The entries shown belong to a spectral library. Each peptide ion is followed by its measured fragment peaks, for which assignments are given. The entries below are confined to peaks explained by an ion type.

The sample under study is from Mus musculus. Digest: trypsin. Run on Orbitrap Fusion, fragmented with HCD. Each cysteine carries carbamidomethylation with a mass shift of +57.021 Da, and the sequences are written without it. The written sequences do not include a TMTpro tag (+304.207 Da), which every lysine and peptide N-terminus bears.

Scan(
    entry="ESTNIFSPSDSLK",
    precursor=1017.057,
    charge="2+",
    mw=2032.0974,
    peaks=[(305.2154, 37, "cleaved tag"), (434.2605, 47, "b1"), (451.3224, 90, "y1"), (521.2933, 16, "b2"), (564.4062, 20, "y2"), (622.3423, 22, "b3"), (651.4406, 66, "y3"), (736.3823, 90, "b4"), (766.4635, 25, "y4"), (821.4732, 20, "a5"), (849.4664, 81, "b5"), (932.5317, 17, "y6-H2O"), (950.5513, 100, "y6"), (996.5334, 68, "b6"), (1008.0612, 19, "p-H2O^2+"), (1037.5881, 55, "y7"), (1055.5695, 17, "a7"), (1083.5669, 65, "b7"), (1184.6476, 52, "y8")]
)
Match confidence: high, 99%

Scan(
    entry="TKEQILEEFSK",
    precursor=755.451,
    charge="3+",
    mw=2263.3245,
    peaks=[(120.0810, 20, "F immonium"), (305.2160, 34, "cleaved tag"), (451.3221, 72, "y1"), (484.3066, 20, "b3^2+"), (538.3564, 44, "y2"), (548.3398, 100, "b4^2+"), (604.8806, 60, "b5^2+"), (661.4222, 23, "b6^2+"), (661.9253, 30, "b6^2+ M+1"), (685.4233, 31, "y3"), (725.9461, 44, "b7^2+"), (790.4667, 35, "b8^2+"), (814.4655, 21, "y4"), (925.4944, 14, "y5-H2O"), (943.5091, 25, "y5"), (1056.5880, 31, "y6")]
)
Match confidence: high, 99%

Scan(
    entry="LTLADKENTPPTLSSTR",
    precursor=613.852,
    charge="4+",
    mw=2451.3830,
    peaks=[(102.0553, 6, "E immonium"), (175.1190, 14, "y1"), (216.0979, 9, "int NT"), (305.2157, 31, "cleaved tag"), (381.2121, 22, "y7^2+"), (418.3002, 25, "b1"), (429.7387, 50, "y8^2+"), (450.2323, 15, "y4"), (501.3373, 21, "b2-H2O"), (519.3481, 34, "b2"), (562.3534, 6, "int KE"), (563.3157, 15, "y5"), (625.9042, 40, "b6^2+"), (632.4321, 33, "b3"), (664.3638, 27, "y6"), (690.4269, 36, "b7^2+"), (703.4689, 11, "b4"), (743.4062, 7, "y7-H2O"), (747.4474, 28, "b8^2+"), (761.4166, 100, "y7"), (788.9659, 9, "b9-H2O^2+"), (791.4281, 7, "int DKEN"), (797.9707, 11, "b9^2+"), (818.4977, 15, "b5"), (858.4697, 74, "y8")]
)
Match confidence: high, 99%

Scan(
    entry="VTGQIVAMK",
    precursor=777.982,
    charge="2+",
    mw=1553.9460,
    peaks=[(305.2155, 42, "cleaved tag"), (376.2898, 28, "a1"), (404.2846, 62, "b1"), (451.3223, 100, "y1"), (505.3341, 17, "b2"), (582.3604, 28, "y2"), (653.3991, 37, "y3"), (662.4149, 18, "a4"), (690.4125, 59, "b4"), (752.4672, 34, "y4"), (803.4960, 43, "b5"), (902.5697, 42, "b6"), (973.6053, 25, "b7"), (1050.6396, 19, "y7"), (1151.6794, 18, "y8")]
)
Match confidence: high, 99%